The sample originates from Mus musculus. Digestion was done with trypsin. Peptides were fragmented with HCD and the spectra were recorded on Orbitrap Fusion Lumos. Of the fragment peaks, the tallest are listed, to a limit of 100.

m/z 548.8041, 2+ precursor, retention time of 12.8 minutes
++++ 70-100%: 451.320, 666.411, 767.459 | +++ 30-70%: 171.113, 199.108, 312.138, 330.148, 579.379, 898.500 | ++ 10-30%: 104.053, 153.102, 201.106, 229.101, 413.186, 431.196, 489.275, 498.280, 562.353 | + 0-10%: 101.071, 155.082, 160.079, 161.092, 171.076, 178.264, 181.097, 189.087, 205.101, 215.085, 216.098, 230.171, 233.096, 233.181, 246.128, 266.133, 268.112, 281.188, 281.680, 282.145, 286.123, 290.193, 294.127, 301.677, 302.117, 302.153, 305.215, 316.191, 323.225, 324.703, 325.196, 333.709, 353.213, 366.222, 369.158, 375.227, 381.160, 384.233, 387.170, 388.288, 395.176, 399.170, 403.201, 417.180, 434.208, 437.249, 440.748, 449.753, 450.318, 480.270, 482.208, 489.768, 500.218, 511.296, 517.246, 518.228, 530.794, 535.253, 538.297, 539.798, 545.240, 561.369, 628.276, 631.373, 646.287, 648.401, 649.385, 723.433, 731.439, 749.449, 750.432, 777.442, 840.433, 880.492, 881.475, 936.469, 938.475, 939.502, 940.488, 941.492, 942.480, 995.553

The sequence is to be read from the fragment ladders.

Precursor (2+) at m/z 548.8041: neutral mass 1095.594 Da.

The y ladder begins at 19.018 (water plus a proton) and is read from the C-terminus:
y1 451.320: +432.302 = K(+304.21)
y2 579.379: +128.059 = Q
y3 666.411: +87.032 = S
y4 767.459: +101.048 = T
y5 898.500: +131.041 = M
y6 995.553: +97.053 = P
Gap between the last y ion and the whole peptide (MH+): 101.05 = T

Take a proton (1.007) as the start and read the b series from the N-terminus:
b2 199.108: +198.101 = possibly P + T (order not shown)
b3 330.148: +131.040 = M
b4 431.196: +101.048 = T
b5 518.228: +87.032 = S
b6 646.287: +128.059 = Q
The last b ion falls 432.30 short of MH+ minus water, which corresponds to K(+304.21)

The peptide that matches is TPMTSQK[+304.2071], with a calculated mass of 1095.592 Da.

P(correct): 99%
What each peak is:
ion	m/z
y4	767.459
y3	666.411
y1	451.320
a2	171.113
y5	898.500
y2	579.379
b2	199.108
b3-H2O	312.138
b3	330.148
M immonium	104.053
int(PM-CO)	201.106
int(PM)	229.101
y6^2+	498.280
y2-NH3	562.353
y6-H2O^2+	489.275
b4	431.196
b4-H2O	413.186
int(MT)	233.096
cleaved tag	305.215
int(MT-CO)	205.101
y4-H2O	749.449
y4-NH3	750.432
y3-H2O	648.401
y2-H2O	561.369
b5-H2O	500.218
y3-NH3	649.385
y5-H2O^2+	440.748
p-H2O^2+	539.798
y5-H2O	880.492
a4	403.201
int(SQ)	216.098
y4-H2O^2+	375.227
b6-H2O	628.276
b2-H2O	181.097
int(TS-H2O)	171.076
y6-NH3^2+	489.768
int(PMTS)	417.180
int(MT-H2O)	215.085
int(TS)	189.087
y4^2+	384.233
y5-NH3	881.475
y5^2+	449.753
Q immonium	101.071
b5	518.228
int(PMTSQ)	545.240
y6	995.553
int(TS-CO)	161.092
a3	302.153
b6	646.287